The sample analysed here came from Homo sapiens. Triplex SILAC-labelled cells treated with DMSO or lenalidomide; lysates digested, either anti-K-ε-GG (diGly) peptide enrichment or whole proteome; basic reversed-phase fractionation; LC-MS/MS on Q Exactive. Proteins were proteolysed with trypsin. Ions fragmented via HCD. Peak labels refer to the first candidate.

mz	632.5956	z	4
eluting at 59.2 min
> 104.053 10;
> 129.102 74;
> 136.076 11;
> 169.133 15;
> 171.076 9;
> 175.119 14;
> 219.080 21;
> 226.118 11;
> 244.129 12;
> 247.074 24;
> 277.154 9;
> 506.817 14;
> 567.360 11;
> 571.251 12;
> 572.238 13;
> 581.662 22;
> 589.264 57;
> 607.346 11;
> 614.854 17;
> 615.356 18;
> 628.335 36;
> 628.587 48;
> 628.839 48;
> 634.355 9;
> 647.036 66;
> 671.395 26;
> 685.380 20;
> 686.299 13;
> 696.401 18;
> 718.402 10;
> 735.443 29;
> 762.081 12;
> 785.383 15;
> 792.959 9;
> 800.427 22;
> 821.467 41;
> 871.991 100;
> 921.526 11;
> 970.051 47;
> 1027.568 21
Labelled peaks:
y1 +R 175.119
y8^2 506.817
y10^2 +TD 614.854
y11^2 +L 671.395
y12^2 +K 735.443
y13^2 +D 792.959
y14^2 +G 821.467
y15^2 +T 871.991
y15^3 581.662
y16^2 +V 921.526
y17^2 +P 970.051
y17^3 647.036
y18^2 +D 1027.568
y18^3 685.380
y19^3 +V 718.402
y20^3 +M 762.081
y21^3 +D 800.427
b2 +KD 244.129
b5 +MVD 589.264
b7 +PV 785.383
b2-H2O 226.118
b5-H2O 571.251
b5-NH3 572.238
parent-NH3^4 628.335
int(DM-CO) 219.080
int(DM) 247.074
immonium M 104.053
y10^2 M+1 615.356
parent-NH3^4 M+1 628.587
parent-NH3^4 M+2 628.839
What it could be: {"KDMVDPVTGDKLTDRDIIVLQR": "99%"}
Elemental formula: C108H187N31O36S | Monoisotopic mass: 2526.3476 Da | Precursor mass error: +2.3 ppm | Share of listed intensity explained: 82% | Organism: Homo sapiens